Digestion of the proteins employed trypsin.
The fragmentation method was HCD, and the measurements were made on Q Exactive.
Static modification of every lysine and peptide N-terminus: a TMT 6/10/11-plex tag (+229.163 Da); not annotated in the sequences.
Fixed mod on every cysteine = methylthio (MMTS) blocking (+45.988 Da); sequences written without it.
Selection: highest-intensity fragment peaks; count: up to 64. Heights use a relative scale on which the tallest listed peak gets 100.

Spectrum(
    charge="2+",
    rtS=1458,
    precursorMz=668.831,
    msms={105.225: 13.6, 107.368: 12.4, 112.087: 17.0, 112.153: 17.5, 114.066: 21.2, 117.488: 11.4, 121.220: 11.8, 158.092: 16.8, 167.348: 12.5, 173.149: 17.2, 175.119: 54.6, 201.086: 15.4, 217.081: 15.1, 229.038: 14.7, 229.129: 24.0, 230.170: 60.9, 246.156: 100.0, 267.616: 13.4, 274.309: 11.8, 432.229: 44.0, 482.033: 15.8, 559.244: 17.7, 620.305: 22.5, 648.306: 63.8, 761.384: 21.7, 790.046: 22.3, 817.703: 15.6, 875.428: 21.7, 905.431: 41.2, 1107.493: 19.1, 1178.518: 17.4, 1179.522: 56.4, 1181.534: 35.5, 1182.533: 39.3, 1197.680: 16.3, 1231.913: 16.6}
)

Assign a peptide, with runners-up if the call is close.
SDSELNSEAR
Posterior probability: 99%

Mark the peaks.
246.156 → y2
648.306 → b4
230.170 → cleaved tag
175.119 → y1
432.229 → b2
905.431 → y8
229.129 → y2-NH3
620.305 → a4
761.384 → b5
875.428 → b6
559.244 → y5-NH3
112.087 → imm R-NH3
158.092 → y1-NH3
201.086 → internal-EA
217.081 → internal-SE

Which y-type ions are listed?
y1, y2 and y8.